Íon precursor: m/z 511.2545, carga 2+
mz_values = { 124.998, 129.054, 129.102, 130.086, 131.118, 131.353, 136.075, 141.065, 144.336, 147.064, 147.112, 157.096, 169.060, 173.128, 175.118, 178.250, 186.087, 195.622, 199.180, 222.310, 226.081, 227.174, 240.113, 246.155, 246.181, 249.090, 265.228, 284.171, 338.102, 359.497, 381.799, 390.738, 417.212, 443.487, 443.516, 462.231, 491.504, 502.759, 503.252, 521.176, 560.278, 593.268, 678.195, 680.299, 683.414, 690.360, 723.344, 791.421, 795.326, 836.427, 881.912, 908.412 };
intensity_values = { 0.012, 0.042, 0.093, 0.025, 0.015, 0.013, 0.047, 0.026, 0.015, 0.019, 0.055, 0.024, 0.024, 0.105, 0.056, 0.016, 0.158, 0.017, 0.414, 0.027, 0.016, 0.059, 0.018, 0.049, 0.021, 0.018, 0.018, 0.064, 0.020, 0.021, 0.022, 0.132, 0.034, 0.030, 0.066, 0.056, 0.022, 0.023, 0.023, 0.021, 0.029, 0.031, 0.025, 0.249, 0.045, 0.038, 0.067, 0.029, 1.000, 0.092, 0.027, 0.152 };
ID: LLDSMSEAR
Probability correct: 99%
Modified residues: none | Molecular formula: C41H72N12O16S | Theoretical neutral mass: 1020.4910 Da | Precursor mass error: +3.4 ppm | Intensity explained: 56%
Assigned peaks:
y1 175.118
a2 199.180
b2 227.174
y2 246.155
y4 462.231
b5 560.278
y5 593.268
y6 680.299
y7 795.326
y8 908.412

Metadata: The sample was sourced from Arabidopsis thaliana. Conditions of this sample: strain: Col-0; extract: anti-YFP co-immunoprecipitate. Enzymatic digestion was performed using trypsin. The instrument was Q Exactive. Charge deconvolution was applied to those fragments whose charge was readable.